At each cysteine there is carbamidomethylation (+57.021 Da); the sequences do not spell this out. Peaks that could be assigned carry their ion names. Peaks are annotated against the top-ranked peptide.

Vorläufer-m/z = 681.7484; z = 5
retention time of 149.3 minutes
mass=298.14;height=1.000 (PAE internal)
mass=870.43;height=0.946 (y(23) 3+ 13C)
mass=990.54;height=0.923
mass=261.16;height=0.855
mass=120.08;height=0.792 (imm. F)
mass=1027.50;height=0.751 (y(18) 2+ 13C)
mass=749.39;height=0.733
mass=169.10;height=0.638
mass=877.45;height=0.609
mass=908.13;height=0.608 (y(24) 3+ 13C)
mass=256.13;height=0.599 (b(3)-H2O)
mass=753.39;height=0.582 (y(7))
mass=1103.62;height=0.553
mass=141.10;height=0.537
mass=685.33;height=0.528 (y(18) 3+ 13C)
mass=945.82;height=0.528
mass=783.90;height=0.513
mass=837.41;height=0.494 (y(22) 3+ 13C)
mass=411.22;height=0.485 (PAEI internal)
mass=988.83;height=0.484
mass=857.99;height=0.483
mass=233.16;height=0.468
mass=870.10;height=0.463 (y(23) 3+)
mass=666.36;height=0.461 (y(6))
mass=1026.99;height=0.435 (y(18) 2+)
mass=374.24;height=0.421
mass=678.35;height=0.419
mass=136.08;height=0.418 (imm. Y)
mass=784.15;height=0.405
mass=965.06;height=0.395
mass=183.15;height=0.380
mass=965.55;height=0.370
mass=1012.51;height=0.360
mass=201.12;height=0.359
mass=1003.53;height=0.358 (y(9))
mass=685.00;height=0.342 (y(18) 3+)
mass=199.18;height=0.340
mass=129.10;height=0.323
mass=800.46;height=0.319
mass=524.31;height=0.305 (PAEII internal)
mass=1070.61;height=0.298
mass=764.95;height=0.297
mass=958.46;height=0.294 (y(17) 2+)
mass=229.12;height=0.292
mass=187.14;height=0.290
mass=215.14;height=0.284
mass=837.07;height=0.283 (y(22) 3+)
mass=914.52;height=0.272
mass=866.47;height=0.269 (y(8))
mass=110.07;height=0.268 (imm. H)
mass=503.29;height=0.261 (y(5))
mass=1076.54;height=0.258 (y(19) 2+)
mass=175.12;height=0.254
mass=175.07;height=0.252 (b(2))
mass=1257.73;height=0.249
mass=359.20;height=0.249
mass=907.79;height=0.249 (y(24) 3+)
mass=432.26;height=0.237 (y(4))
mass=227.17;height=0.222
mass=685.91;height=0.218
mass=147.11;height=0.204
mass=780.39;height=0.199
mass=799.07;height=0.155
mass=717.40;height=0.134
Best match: SSVPAEIIVDEIVHDEIFAEHAHISYAGVSR(me) (long shot)

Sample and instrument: Sample details: organism: microbial mat metagenome (Epsilon- and Gammaproteobacteria); material: filamentous microbial biofilm; setting: shallow-water marine gas vent, about 3 m depth; extract: total protein, Laemmli buffer and urea, in-gel trypsin digest; method: label-free nanoLC-MS/MS, C18, Q Exactive HF, data-dependent acquisition. Digestion: trypsin.